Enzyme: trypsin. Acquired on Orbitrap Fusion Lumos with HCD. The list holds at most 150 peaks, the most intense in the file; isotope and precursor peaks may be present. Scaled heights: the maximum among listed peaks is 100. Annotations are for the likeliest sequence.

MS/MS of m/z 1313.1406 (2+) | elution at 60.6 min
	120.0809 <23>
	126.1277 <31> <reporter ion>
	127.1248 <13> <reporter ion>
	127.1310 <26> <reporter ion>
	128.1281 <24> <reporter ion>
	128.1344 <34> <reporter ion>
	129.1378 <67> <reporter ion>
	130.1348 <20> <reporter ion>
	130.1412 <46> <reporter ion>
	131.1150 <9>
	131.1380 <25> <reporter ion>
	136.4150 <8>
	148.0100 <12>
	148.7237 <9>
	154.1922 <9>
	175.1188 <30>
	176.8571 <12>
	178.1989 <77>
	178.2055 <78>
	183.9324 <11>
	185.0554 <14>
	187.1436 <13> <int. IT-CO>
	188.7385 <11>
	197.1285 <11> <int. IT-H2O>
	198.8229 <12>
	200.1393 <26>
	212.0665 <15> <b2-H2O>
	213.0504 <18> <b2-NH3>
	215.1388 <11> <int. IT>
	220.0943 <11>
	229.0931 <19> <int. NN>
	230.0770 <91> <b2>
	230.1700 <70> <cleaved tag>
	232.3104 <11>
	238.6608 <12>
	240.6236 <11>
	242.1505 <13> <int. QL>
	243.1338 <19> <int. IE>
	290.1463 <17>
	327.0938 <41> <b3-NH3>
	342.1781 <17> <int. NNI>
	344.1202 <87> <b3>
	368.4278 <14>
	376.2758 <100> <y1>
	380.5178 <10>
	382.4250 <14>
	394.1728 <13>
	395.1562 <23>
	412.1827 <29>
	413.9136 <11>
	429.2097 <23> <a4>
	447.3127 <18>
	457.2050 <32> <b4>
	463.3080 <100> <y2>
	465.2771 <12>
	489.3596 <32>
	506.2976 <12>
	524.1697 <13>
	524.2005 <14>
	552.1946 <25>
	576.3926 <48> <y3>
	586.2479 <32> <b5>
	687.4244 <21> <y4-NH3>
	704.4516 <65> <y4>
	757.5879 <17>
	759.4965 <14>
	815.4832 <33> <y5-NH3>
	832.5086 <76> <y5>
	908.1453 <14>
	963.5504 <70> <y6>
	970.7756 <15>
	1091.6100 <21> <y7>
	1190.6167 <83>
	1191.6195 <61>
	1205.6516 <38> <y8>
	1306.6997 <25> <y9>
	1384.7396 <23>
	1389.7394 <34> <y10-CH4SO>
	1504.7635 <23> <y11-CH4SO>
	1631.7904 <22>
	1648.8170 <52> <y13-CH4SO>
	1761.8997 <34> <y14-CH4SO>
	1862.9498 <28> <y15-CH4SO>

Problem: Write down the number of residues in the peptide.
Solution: It has 21 residues.

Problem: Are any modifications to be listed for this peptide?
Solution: Affirmative: oxidation on M12 and a TMT 6/10/11-plex tag on K21.

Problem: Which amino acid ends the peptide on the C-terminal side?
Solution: It is lysine (K).

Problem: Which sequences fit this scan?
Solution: DNNIEITLGSDM(ox)TNQMQQLSK(tmt) - 99%